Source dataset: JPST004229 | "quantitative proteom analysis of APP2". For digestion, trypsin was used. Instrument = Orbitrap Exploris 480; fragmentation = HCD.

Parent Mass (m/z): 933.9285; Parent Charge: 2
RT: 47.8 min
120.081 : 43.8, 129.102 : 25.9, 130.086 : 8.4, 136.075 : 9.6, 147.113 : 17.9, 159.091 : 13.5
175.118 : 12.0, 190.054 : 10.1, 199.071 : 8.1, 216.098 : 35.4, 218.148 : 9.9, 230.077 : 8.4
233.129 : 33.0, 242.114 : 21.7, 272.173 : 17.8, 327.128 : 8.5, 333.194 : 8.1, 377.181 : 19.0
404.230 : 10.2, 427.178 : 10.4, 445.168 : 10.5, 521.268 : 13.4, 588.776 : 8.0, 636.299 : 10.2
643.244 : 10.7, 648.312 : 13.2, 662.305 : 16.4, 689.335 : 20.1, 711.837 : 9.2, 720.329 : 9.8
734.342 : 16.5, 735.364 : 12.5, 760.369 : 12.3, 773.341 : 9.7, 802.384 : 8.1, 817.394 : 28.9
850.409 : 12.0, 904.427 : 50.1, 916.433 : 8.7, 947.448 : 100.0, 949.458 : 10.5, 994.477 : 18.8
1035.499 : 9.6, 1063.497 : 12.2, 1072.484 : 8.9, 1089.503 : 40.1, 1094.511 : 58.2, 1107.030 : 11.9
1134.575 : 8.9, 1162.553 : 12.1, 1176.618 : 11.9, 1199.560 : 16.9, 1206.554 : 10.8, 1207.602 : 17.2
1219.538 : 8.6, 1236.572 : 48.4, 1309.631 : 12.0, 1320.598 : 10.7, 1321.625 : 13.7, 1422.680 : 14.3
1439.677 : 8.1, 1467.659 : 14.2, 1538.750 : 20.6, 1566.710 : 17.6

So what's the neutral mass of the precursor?
Using (m/z − 1.00728) × 2, the mass is 1865.842 Da.

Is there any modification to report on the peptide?
No, there is none to report.

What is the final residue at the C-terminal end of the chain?
Lysine, i.e. K.

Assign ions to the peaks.
947.45: y8
1094.51: y9
120.08: immonium F
216.10: b2
817.39: y14-H2O++
129.10: y1-H2O
147.11: y1
1207.60: y10
1422.68: y12
1321.63: y11
159.09: immonium W
521.27: y4
735.36: y6
760.37: y13-H2O++
850.41: y7
643.24: b6-NH3
445.17: b4
636.30: y5
773.34: b7
711.84: y12++
230.08: int(ND)
130.09: y1-NH3
333.19: y2
199.07: b2-NH3

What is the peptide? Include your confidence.
SQNDTNLFPDVDSTWK - 0.99
Probable second peptide in the scan: SGPYGQTFRPDNFVFGQSGAGNNWAK, 3+, precursor 934.77. Ions: y2 218.15, b3 242.11, y3 404.23, y6 689.34, y9 904.43, b9 994.48, y11 1089.50, b11 1206.55, y12 1236.57, b12 1320.60, b13 1467.66